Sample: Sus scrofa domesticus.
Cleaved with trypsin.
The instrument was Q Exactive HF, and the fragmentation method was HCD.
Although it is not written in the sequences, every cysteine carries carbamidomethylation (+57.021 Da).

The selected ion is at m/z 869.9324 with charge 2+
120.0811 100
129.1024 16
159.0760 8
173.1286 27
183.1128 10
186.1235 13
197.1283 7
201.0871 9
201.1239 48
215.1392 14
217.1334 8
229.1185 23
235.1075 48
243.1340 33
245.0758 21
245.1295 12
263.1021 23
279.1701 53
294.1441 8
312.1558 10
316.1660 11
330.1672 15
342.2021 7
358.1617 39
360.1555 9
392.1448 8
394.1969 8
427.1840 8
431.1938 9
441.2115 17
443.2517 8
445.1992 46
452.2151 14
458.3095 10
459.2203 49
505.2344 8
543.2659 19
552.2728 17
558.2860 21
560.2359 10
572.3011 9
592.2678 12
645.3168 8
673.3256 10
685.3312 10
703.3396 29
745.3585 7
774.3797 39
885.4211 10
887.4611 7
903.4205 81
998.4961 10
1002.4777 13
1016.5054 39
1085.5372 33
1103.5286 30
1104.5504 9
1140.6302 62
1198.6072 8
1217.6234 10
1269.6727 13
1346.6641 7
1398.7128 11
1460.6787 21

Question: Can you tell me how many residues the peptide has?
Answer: Residue count: 16.

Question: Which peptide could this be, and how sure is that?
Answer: ASGKDPFAELSLEDFL - 99%

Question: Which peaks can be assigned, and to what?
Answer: F immonium at 120.0811; b2 at 159.0760; internal LS-CO at 173.1286; internal LS-H2O at 183.1128; internal GK at 186.1235; internal AE at 201.0871; internal LS at 201.1239; internal EL-CO at 215.1392; internal PF-CO at 217.1334; internal DF-CO at 235.1075; internal EL at 243.1340; internal ED at 245.0758; internal PF at 245.1295; internal DF at 263.1021; y2 at 279.1701; internal ELS-H2O at 312.1558; internal PFA at 316.1660; internal ELS at 330.1672; internal LED at 358.1617; internal DPF at 360.1555; internal EDF at 392.1448; y3 at 394.1969; internal DPFA at 431.1938; b5-H2O at 441.2115; internal ELSL at 443.2517; b9(2+) at 452.2151; b5 at 459.2203; y4-H2O at 505.2344; b11-H2O(2+) at 543.2659; b11(2+) at 552.2728; b7-H2O at 685.3312; b7 at 703.3396; b8 at 774.3797; b9 at 903.4205; b10-H2O at 998.4961; b10 at 1016.5054; b11-H2O at 1085.5372; b11 at 1103.5286; b12-H2O at 1198.6072; b14 at 1460.6787

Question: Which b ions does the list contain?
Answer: b2, b5, b7, b8, b9, b10, b11 and b14.

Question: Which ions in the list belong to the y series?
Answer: y2 and y3.